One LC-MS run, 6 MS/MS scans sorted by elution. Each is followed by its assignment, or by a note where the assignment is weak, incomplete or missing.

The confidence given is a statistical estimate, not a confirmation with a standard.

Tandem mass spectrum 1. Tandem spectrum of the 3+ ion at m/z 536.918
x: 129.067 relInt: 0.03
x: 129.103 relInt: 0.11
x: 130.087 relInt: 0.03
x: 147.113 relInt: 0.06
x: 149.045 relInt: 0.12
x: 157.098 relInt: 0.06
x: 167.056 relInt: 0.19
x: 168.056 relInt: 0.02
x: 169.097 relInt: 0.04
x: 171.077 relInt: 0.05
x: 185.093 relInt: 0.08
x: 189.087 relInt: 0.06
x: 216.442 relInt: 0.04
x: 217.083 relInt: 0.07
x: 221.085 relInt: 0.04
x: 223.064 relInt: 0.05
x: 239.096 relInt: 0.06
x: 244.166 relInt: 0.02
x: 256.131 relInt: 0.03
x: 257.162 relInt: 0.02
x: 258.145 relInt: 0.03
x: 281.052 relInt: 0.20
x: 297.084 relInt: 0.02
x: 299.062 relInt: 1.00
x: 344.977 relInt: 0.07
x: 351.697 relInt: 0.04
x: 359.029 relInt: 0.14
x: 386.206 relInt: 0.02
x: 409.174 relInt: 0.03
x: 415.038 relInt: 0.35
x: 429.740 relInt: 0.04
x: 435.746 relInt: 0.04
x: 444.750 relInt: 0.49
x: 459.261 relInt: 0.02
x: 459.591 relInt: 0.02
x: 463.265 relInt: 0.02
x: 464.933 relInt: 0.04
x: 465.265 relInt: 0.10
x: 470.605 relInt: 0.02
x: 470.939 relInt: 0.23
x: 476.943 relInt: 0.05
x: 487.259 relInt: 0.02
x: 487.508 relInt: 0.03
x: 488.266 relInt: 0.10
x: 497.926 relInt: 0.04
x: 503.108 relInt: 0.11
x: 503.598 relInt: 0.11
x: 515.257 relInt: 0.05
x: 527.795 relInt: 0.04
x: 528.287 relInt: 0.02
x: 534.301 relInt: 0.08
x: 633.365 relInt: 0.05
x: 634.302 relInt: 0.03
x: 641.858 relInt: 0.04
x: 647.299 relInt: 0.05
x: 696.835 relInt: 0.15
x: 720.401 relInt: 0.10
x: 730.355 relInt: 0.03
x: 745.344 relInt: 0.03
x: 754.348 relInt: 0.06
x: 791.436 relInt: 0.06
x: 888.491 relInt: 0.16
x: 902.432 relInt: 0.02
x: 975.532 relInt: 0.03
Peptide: TDVARDSTETEEQK
ID confidence: fairly high
Share of listed intensity explained: 13%; Protein match: Protein PRRC2C (Prrc2c, Q3TLH4); Organism: Mus musculus
Fragment assignments: 147.113 y(1), 634.302 y(5), 647.299 y(11)++, 696.835 y(12)++, 754.348 y(13)++, 217.083 b(2), 745.344 b(7), 129.103 y(1)-H2O, 130.087 y(1)-NH3, 257.162 y(2)-H2O, 258.145 y(2)-NH3, 386.206 y(3)-H2O, 189.087 a(2)

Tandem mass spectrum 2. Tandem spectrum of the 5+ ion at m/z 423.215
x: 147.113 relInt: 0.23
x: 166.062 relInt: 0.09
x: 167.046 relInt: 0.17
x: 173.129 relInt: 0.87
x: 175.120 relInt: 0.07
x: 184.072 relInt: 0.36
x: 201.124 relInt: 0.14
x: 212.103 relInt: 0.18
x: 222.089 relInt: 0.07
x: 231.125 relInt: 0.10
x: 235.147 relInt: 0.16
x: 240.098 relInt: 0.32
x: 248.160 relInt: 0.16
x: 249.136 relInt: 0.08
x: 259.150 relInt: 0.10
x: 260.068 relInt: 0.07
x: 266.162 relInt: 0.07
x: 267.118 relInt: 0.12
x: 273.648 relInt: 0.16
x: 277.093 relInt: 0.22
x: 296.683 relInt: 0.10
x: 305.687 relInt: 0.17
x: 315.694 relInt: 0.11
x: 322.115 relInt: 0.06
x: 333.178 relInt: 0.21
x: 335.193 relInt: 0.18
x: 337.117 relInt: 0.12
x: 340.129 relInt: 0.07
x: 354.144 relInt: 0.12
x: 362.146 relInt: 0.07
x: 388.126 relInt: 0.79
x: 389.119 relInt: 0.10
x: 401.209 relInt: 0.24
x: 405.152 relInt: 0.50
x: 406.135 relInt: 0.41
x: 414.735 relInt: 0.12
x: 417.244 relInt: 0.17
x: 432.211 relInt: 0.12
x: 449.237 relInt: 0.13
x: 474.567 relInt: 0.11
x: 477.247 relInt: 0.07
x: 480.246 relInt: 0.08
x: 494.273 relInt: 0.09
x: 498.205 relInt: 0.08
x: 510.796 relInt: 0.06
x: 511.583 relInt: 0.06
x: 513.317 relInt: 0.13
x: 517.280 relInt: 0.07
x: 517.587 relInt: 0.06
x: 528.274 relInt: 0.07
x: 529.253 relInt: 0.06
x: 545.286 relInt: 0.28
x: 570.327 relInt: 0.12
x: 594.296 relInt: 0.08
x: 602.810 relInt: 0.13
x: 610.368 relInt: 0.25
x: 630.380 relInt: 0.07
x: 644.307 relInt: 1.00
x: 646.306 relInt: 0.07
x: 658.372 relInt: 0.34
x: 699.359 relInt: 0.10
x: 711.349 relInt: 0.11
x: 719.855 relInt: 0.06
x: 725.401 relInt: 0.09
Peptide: KHLDTKENTHFSQPNSTK
ID confidence: high
Share of listed intensity explained: 17%; Protein match: Fragile X messenger ribonucleoprotein 1 (Fmr1, P35922); Organism: Mus musculus
Fragment assignments: 147.113 y(1), 248.160 y(2), 335.193 y(3), 449.237 y(4), 273.648 y(5)++, 266.162 b(2), 494.273 b(4), 602.810 b(10)++, 719.855 b(12)++, 480.246 b(12)+++, 432.211 y(4)-NH3, 528.274 y(5)-H2O, 529.253 y(5)-NH3, 249.136 b(2)-NH3, 477.247 b(4)-NH3, 594.296 b(10)-NH3++, 711.349 b(12)-NH3++

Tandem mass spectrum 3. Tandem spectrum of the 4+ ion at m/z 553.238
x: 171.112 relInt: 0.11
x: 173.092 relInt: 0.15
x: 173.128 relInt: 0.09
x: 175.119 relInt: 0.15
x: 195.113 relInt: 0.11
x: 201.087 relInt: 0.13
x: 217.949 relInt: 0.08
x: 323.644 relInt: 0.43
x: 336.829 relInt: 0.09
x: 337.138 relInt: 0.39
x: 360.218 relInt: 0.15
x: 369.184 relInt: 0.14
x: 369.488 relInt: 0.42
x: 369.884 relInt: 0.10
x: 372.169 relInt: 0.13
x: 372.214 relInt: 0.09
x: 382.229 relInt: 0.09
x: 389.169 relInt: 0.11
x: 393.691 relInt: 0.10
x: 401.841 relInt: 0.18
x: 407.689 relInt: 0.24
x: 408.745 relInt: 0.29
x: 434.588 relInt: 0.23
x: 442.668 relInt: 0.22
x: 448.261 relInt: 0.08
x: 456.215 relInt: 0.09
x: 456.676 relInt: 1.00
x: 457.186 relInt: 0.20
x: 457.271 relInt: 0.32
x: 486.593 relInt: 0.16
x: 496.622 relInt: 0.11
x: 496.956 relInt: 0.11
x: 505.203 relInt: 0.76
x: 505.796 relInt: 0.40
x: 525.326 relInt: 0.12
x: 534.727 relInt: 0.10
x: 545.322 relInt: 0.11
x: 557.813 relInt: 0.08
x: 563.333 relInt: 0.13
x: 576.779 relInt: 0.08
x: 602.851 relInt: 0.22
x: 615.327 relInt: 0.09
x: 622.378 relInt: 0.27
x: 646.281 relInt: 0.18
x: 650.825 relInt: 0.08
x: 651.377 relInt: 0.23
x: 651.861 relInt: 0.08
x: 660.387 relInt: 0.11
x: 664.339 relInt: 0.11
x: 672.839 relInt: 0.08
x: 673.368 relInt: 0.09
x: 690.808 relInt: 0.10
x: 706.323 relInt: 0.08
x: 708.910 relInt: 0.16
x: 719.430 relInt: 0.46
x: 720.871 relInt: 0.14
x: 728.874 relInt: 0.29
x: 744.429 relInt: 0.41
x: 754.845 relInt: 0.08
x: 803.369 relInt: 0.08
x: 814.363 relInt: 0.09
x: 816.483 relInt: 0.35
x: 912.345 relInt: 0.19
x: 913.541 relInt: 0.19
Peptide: NDMDEPPSGDFGGDEEKSRK
ID confidence: low
Fragment assignments: 576.779 y(10)++, 706.323 y(13)++, 754.845 y(14)++, 803.369 y(15)++

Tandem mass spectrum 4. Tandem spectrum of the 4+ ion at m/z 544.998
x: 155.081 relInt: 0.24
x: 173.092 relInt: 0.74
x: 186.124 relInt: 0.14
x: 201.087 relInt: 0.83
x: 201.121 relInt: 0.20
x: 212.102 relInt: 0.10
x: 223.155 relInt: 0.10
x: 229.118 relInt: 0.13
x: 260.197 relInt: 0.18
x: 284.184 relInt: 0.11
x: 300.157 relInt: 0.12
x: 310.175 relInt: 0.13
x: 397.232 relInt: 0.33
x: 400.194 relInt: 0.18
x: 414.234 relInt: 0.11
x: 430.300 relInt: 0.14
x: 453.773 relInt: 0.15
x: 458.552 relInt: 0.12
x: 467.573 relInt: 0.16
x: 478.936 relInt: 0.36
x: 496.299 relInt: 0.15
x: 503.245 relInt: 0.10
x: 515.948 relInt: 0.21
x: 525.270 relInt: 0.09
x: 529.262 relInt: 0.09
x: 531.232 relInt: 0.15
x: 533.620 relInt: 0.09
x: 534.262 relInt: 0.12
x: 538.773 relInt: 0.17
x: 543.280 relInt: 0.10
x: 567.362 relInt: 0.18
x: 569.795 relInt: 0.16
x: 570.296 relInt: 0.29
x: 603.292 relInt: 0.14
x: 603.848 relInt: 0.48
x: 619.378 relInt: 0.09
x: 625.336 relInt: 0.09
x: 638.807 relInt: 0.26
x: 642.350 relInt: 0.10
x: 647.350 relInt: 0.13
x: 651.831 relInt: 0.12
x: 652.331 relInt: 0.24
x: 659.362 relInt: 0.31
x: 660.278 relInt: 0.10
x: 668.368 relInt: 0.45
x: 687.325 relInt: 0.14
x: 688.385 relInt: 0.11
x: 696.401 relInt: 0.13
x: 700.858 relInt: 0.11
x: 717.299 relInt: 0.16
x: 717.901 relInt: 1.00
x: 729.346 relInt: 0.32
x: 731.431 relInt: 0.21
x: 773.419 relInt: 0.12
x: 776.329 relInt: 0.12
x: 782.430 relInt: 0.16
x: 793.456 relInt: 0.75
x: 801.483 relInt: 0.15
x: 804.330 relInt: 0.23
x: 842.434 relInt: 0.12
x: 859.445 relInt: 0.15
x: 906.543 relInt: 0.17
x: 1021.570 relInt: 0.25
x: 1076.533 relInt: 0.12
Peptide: RDQMEGSPNSSESFEHIAR
ID confidence: fairly high
Share of listed intensity explained: 12%; Protein match: Protein PRRC2C (Prrc2c, Q3TLH4); Organism: Mus musculus
Fragment assignments: 496.299 y(4), 625.336 y(5), 859.445 y(7), 687.325 y(12)++, 458.552 y(12)+++, 400.194 b(3), 531.232 b(4), 660.278 b(5), 717.299 b(6), 804.330 b(7), 529.262 y(9)-H2O++

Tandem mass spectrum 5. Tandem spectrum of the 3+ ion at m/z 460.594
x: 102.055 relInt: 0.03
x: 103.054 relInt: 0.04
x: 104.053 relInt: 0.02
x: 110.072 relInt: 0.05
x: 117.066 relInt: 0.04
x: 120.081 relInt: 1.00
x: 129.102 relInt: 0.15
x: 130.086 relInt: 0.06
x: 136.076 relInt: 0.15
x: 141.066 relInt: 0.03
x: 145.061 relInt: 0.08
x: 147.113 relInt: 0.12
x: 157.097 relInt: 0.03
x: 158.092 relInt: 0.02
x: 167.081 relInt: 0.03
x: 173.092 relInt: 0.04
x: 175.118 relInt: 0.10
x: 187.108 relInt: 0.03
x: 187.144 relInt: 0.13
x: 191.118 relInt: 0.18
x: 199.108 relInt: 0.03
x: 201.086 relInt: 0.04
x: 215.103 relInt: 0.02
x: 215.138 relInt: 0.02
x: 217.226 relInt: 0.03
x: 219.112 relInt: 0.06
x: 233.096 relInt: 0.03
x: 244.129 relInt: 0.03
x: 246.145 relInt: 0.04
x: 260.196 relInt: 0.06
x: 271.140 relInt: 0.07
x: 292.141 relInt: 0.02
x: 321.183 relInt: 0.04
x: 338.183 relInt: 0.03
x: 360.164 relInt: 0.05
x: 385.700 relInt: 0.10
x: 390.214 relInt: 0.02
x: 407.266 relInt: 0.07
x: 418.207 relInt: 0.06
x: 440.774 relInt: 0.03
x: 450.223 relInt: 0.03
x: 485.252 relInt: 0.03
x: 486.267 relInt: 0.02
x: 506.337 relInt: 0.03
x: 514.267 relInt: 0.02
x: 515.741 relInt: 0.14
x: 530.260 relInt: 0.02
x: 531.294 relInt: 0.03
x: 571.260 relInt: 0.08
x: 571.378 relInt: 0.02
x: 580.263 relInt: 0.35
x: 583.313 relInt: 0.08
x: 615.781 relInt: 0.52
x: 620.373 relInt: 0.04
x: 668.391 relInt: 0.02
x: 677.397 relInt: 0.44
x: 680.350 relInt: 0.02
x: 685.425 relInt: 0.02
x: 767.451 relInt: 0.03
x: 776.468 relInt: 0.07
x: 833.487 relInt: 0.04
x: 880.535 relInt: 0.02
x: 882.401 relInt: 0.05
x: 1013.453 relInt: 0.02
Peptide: ADVDVIVDLRHK
ID confidence: fairly high
Share of listed intensity explained: 8%; Protein match: Trafficking protein particle complex 8 (Trappc8, A0A286YCX6); Organism: Mus musculus
Fragment assignments: 147.113 y(1), 767.451 y(6), 880.535 y(7), 440.774 y(7)++, 129.102 y(1)-H2O, 130.086 y(1)-NH3, 110.072 imm. H
Probably co-isolated: SGVGNVFIK [z=2] - 145.061 b(2), 244.129 b(3), 260.196 y(2), 407.266 y(3), 506.337 y(4), 620.373 y(5), 677.397 y(6), 776.468 y(7), 833.487 y(8)

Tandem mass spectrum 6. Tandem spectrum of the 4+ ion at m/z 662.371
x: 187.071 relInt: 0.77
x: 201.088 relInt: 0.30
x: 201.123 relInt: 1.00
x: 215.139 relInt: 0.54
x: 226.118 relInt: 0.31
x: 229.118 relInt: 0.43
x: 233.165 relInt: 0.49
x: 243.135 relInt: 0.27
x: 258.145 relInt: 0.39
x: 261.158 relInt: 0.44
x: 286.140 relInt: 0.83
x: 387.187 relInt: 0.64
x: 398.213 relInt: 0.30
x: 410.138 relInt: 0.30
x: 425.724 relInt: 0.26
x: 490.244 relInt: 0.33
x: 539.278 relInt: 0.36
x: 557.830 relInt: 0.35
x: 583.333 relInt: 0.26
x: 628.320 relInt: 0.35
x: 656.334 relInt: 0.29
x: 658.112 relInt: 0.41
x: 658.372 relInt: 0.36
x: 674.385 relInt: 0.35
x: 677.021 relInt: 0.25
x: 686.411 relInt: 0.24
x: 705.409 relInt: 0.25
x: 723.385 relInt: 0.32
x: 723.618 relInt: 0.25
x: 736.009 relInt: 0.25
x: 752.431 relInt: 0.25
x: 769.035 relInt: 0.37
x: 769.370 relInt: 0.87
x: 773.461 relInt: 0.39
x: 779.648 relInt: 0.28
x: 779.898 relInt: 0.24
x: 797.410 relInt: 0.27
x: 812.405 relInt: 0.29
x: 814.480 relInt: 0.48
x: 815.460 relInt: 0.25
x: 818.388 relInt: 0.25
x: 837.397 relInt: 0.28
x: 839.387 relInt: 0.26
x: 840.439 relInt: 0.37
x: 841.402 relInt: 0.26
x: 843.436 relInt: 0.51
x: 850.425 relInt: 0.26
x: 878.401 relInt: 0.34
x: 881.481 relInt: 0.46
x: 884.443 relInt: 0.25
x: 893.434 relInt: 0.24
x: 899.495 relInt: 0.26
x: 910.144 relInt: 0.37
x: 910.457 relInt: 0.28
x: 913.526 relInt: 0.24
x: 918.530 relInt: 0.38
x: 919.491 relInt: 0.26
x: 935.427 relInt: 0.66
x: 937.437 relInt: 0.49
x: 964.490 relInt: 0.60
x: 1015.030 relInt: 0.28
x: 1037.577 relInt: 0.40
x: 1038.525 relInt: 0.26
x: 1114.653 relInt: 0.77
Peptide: KADVDAIHEYLLLKGVEAVAIHGGK
ID confidence: fairly high
Share of listed intensity explained: 15%; Protein match: Probable ATP-dependent RNA helicase DDX41 (Ddx41, Q91VN6); Organism: Mus musculus
Fragment assignments: 261.158 y(3), 398.213 y(4), 752.431 y(8), 881.481 y(9), 1037.577 y(11), 583.333 y(12)++, 850.425 b(8), 425.724 b(8)++, 490.244 b(9)++, 628.320 b(11)++, 658.112 precursor-NH3++++

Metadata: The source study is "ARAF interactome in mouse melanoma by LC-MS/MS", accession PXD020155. Species sampled: Mus musculus. Experimental condition: strain: NRAS-mutated mouse melanoma cells; material: cultured melanoma cells; medium: HAM F-12 with 10% fetal bovine serum; extract: anti-ARAF immunoprecipitation, on-bead tryptic digest. enzyme=trypsin. Acquired on Q Exactive HF-X with HCD.